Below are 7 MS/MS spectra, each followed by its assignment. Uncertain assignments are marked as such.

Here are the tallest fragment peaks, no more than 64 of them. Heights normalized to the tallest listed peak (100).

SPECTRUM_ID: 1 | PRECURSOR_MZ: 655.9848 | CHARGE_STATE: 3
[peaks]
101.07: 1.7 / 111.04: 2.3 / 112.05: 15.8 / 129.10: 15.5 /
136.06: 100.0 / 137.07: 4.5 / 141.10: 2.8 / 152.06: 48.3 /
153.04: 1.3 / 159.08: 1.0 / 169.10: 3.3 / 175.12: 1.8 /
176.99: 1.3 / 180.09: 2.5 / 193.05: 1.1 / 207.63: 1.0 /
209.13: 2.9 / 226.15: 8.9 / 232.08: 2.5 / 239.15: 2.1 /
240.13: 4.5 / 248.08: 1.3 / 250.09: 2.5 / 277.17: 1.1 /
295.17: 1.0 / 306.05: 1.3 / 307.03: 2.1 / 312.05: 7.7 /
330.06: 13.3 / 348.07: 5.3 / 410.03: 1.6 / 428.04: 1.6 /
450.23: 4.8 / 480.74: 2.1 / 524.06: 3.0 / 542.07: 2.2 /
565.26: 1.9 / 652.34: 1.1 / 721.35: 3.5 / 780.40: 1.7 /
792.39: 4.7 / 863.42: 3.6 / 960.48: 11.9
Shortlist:
1) KPS[+79.9663]QTQQKPAAGVDSTSR (0.85)
2) KPSQT[+79.9663]QQKPAAGVDSTSR (0.10)
These differ only in where the modification sits.
Formula: C77H133N26O32P
Error: +0.5 ppm
Intensity explained: 17%
Cleavages seen: 8 of 17
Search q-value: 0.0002
Protein: Uncharacterized protein (NCU05219, V5IP34)
Taxon: Neurospora crassa
Neutral mass: 1964.933 Da
Explained peaks for the first candidate:
ion	m/z
y10	960.48
b2	226.15
y4	450.23
y8	792.39
y9	863.42
y7	721.35
b2-NH3	209.13
y10(2+)	480.74
y5	565.26
y1	175.12
b7-H3PO4	780.40
immonium Q	101.07
b6-H3PO4	652.34
b3-H3PO4	295.17

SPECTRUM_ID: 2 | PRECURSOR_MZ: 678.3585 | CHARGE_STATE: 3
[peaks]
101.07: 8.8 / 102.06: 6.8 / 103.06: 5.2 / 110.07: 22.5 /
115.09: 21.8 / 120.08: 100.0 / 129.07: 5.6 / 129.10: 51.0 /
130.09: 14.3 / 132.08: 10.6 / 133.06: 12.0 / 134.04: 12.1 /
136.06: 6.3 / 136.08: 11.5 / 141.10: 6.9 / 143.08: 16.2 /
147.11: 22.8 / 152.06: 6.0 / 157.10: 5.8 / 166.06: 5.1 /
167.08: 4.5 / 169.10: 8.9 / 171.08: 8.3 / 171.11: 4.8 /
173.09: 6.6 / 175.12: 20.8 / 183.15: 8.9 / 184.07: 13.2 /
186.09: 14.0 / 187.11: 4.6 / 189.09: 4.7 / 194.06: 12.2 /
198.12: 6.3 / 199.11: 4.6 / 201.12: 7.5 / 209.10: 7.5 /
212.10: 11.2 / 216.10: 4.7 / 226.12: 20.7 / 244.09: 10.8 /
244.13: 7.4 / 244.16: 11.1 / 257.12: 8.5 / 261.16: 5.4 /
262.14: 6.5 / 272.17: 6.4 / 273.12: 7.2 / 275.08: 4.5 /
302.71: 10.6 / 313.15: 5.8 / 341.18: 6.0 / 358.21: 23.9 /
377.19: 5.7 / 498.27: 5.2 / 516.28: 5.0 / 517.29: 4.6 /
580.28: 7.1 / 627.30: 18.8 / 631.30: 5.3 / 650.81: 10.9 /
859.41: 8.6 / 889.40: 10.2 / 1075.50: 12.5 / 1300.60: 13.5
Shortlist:
1) DQSKVDKFLIDLDGTPNK (0.90)
Formula: C89H145N23O31
Error: +2.9 ppm
Intensity explained: 38%
Cleavages seen: 7 of 17
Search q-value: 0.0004
Protein: Enolase (emp-7, Q7RV85)
Taxon: Neurospora crassa
Neutral mass: 2032.054 Da
Explained peaks:
ion	m/z
immonium F	120.08
y1-H2O	129.10
y3	358.21
y1	147.11
y1-NH3	130.09
b2	244.09
immonium Q	101.07
y8	859.41
y2-NH3	244.13
y3-NH3	341.18
internal-TPN	313.15
y2	261.16
y6	631.30
y5-H2O	498.27
y5	516.28
a2	216.10

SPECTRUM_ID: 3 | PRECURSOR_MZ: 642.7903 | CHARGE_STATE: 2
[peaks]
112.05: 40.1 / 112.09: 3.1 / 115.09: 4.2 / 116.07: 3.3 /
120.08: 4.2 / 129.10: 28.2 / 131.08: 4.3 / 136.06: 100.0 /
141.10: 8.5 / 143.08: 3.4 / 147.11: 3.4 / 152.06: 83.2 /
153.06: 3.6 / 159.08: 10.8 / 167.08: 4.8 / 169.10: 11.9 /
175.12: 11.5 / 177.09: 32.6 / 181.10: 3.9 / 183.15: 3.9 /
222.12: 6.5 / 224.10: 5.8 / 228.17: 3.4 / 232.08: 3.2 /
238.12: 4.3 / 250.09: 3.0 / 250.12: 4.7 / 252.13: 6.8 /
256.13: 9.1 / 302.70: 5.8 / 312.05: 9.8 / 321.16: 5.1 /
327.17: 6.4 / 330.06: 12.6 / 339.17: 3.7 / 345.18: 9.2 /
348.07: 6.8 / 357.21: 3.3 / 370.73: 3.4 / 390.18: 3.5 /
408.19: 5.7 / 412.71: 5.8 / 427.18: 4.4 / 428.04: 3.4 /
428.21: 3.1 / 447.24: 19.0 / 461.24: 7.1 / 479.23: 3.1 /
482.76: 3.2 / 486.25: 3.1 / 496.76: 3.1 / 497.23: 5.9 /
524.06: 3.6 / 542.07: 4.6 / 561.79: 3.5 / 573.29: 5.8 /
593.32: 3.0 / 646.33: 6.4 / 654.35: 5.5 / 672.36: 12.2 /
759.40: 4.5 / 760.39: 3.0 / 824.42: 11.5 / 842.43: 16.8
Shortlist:
1) KVEESVST[+79.9663]PASA (0.75)
2) KVEESVS[+79.9663]TPASA (0.25)
These differ only in where the modification sits.
Protein: tRNA (adenine(58)-N(1))-methyltransferase non-catalytic subunit TRM6 (NCU09571, Q7S4M9)
Taxon: Neurospora crassa
Neutral mass: 1283.566 Da
Explained peaks for the first candidate:
ion	m/z
y2	177.09
b8-H3PO4	842.43
b6	672.36
y2-H2O	159.08
y4	345.18
y4-H2O	327.17
b5	573.29
b6-H2O	654.35
b2	228.17
b3	357.21
b4	486.25
y5-H3PO4	428.21

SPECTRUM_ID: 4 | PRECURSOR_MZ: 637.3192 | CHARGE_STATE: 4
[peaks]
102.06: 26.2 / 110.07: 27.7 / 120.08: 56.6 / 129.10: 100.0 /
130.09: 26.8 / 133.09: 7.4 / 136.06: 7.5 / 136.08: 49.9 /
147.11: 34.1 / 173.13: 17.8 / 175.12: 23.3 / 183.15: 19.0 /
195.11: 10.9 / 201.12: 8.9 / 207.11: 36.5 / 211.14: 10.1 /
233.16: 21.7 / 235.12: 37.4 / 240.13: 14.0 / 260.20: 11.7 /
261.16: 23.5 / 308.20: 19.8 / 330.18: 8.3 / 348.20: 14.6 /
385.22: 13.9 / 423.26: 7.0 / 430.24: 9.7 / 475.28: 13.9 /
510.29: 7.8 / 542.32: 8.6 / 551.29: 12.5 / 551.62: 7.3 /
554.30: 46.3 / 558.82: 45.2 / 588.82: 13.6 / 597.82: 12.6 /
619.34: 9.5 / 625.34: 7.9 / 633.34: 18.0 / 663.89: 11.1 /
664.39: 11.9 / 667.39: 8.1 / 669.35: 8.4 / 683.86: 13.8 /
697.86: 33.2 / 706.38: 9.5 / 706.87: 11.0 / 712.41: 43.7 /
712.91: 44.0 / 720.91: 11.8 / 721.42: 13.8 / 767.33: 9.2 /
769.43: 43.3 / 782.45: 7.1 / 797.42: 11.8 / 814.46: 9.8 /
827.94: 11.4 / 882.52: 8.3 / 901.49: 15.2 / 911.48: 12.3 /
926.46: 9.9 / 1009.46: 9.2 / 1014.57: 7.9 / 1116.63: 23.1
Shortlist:
1) RQS[+79.9663]RPQSTIASAEKETAMAYIK (0.45)
2) RQSRPQS[+79.9663]TIASAEKETAMAYIK (0.30)
3) RQSRPQST[+79.9663]IASAEKETAMAYIK (0.20)
These differ only in where the modification sits.
Protein: NTF2 and RRM domain-containing protein (NCU07574, Q7S118)
Taxon: Neurospora crassa
Neutral mass: 2545.248 Da
Explained peaks for the first candidate:
ion	m/z
y1-H2O	129.10
immonium Y	136.08
b10-H3PO4(2+)	554.30
y1	147.11
b13-H3PO4(2+)	697.86
y1-NH3	130.09
immonium E	102.06
b12-H3PO4(2+)	633.34
b11-H3PO4(2+)	597.82
y7	797.42
y2	260.20
y13(2+)	706.87
y8	926.46
y5	625.34
b4-H3PO4	510.29
y3	423.26

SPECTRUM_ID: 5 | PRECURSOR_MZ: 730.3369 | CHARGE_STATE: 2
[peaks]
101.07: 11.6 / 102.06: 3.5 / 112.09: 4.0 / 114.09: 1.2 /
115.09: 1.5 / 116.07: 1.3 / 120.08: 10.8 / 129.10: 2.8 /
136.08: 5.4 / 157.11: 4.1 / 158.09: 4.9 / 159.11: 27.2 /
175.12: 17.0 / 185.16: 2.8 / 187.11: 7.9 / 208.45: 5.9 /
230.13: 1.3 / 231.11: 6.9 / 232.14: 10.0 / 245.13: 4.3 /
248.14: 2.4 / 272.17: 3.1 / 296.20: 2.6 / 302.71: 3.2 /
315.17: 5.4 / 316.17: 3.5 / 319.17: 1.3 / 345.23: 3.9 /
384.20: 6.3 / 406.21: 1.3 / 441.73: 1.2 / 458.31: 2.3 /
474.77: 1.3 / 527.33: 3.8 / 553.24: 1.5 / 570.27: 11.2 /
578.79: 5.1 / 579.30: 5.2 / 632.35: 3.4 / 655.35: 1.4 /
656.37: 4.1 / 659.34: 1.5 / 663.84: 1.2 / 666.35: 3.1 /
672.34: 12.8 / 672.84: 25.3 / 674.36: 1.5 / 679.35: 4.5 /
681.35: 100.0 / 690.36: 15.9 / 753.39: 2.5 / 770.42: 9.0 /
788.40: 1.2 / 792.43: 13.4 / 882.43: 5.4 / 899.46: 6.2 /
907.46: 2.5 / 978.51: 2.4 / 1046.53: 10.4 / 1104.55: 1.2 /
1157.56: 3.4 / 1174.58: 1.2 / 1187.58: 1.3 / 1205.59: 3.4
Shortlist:
1) RTGS[+79.9663]ADIGAAFASR (0.60)
2) RT[+79.9663]GSADIGAAFASR (0.40)
These differ only in where the modification sits.
Protein: EF hand domain-containing protein (NCU09469, Q7SC12)
Taxon: Neurospora crassa
Neutral mass: 1458.659 Da
Explained peaks for the first candidate:
ion	m/z
parent-H3PO4(2+)	681.35
y1	175.12
y8	792.43
b6-H3PO4	570.27
immonium F	120.08
b4-H3PO4	384.20
b10-H3PO4	882.43
y1-NH3	158.09
y7	679.35
y2-NH3	245.13
y1-H2O	157.11
immonium R-NH3	112.09
y3-NH3	316.17
y13-H3PO4	1205.59
y9	907.46
b13-H3PO4	1187.58
b9-H3PO4(2+)	406.21
b10-H3PO4(2+)	441.73
y12-H3PO4	1104.55

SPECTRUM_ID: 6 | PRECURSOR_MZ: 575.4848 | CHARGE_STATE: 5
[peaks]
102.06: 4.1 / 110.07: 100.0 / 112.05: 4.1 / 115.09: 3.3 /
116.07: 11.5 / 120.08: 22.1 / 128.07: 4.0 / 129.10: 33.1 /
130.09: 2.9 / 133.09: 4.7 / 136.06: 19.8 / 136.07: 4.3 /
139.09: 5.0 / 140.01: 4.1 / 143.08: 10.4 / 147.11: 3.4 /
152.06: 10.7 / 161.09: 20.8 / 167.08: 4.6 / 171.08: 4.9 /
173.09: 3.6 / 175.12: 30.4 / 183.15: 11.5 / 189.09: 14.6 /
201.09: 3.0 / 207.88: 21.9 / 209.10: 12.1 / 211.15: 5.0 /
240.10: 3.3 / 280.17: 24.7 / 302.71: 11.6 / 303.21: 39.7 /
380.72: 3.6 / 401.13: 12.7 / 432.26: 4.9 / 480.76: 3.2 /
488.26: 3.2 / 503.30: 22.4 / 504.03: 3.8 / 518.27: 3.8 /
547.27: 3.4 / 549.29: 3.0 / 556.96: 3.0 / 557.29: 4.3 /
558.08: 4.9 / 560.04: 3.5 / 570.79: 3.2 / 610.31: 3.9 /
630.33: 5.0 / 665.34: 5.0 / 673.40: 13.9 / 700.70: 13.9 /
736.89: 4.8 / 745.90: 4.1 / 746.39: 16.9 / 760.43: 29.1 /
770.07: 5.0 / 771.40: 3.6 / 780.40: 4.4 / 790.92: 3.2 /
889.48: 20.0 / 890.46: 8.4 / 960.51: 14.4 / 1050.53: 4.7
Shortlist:
1) TSS[+79.9663]PLAHFESRPLVSSHAESGLAEKR (0.55)
2) TSSPLAHFES[+79.9663]RPLVSSHAESGLAEKR (0.25)
3) TSSPLAHFESRPLVS[+79.9663]SHAESGLAEKR (0.05)
These differ only in where the modification sits.
Protein: COPII coat assembly protein sec16 (sec16, Q9HEC9)
Taxon: Neurospora crassa
Neutral mass: 2872.388 Da
Explained peaks for the first candidate:
ion	m/z
immonium H	110.07
y2	303.21
y1	175.12
y7	760.43
y4	503.30
immonium F	120.08
a2	161.09
y8	889.48
y20(3+)	746.39
b2	189.09
y9	960.51
y19(3+)	700.70
y6	673.40
internal-AH	209.10
internal-PL-CO	183.15
internal-PL	211.15
y21(3+)	770.07
y3	432.26
b2-H2O	171.08
immonium E	102.06
internal-AE-CO	173.09
y7(2+)	380.72
y9(2+)	480.76
y15(2+)	790.92
internal-AE	201.09
y10(2+)	549.29

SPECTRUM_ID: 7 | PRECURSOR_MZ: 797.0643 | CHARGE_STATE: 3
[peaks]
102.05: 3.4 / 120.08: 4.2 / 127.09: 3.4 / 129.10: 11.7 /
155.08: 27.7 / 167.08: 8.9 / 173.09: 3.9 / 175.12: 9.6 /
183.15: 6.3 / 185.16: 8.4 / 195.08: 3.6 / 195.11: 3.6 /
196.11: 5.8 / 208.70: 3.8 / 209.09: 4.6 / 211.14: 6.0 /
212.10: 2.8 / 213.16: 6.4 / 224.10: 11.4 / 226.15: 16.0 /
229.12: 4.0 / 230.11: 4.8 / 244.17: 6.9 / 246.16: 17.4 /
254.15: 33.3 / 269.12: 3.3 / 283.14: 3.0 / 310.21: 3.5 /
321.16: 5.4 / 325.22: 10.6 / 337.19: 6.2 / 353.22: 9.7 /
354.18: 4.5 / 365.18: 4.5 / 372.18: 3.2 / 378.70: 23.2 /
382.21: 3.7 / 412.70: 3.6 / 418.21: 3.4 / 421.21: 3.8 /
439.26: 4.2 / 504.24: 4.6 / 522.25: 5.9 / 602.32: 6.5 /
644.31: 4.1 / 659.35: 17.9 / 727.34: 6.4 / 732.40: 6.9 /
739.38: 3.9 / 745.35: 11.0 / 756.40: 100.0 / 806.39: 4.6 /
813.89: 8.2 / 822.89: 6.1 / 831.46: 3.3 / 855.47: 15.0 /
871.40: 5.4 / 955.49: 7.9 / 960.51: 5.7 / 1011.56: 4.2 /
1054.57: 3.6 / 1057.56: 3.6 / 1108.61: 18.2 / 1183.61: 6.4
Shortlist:
1) GS[+79.9663]PPPPETPIVEPGVVPGGGIEAR (0.85)
2) GSPPPPET[+79.9663]PIVEPGVVPGGGIEAR (0.15)
These differ only in where the modification sits.
Formula: C103H166N27O36P
Error: -0.7 ppm
Intensity explained: 71%
Cleavages seen: 8 of 23
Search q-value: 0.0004
Protein: Fso1 (so, Q7SDK1)
Taxon: Neurospora crassa
Neutral mass: 2388.171 Da
Explained peaks for the first candidate:
ion	m/z
y8	756.40
internal-PGV	254.15
internal-PG	155.08
y8(2+)	378.70
y12	1108.61
y7	659.35
y2	246.16
y9	855.47
b3-H3PO4	224.10
b8-H3PO4	745.35
internal-PGVV	353.22
y1	175.12
internal-IV-CO	185.16
b10-H3PO4	955.49
y6	602.32
internal-IV	213.16
b12-H3PO4	1183.61
internal-PI-CO	183.15
internal-PI	211.14
internal-PPPET	522.25
b4-H3PO4	321.16
internal-PIVE	439.26
y11	1011.56
b7-H3PO4	644.31
internal-VE	229.12
y8-NH3	739.38
internal-PPPE	421.21
internal-PGGGI	382.21
b11-H3PO4	1054.57
internal-PP	195.11
internal-PIV	310.21
internal-PG-CO	127.09
immonium E	102.05
b5-H3PO4	418.21
internal-PGGG	269.12

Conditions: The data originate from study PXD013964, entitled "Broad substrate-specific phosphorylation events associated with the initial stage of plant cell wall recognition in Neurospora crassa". Organism(s): Neurospora crassa. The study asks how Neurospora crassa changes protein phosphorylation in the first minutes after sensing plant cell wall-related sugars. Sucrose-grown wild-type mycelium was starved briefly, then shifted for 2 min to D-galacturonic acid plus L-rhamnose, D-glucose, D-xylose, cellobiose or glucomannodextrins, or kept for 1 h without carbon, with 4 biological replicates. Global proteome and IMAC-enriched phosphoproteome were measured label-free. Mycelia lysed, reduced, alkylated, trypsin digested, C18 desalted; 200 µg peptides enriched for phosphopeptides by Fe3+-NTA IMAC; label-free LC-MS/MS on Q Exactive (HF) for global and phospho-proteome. Protease for the digest: trypsin.